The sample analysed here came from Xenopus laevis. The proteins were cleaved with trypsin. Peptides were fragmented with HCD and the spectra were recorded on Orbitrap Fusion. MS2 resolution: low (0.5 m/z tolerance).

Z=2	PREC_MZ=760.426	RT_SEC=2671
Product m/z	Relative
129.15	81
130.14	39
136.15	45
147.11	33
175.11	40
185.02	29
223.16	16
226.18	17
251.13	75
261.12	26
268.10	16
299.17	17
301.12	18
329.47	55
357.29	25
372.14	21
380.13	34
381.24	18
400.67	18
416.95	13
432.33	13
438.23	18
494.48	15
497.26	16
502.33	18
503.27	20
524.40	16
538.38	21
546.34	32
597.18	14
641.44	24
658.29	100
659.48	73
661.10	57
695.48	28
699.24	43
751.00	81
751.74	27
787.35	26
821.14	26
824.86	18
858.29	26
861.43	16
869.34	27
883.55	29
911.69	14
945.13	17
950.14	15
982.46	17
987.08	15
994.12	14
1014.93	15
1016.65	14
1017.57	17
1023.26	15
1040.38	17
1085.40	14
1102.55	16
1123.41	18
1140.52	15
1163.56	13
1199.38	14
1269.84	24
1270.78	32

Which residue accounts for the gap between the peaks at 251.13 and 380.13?
gap=129.00; residue=glutamate (E); residue mass=129.04

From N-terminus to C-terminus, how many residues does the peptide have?
Its length is 14 residues.

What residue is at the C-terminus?
Lysine, K.

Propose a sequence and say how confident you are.
LHEGTVALPVLENK
Chance of being right: 0.99

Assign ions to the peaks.
y1-H2O (129.15) | y1 (147.11) | a2 (223.16) | b2 (251.13) | y2 (261.12) | y3-H2O (372.14) | b3 (380.13) | y4 (503.27) | y6 (699.24) | p-H2O 2+ (751.00) | y8 (883.55) | y9 (982.46) | b10 (1017.57) | y11 (1140.52)

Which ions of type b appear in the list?
b2, b3 and b10.

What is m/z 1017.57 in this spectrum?
Ion b10 is the peak at m/z 1017.57: the first 10 residues (LHEGTVALPV), charge 1+.

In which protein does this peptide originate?
tRNA wybutosine-synthesizing protein 2 homolog (trmt12.L, A0A1L8F6S2), residues 43 to 56.

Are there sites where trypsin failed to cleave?
Zero missed sites.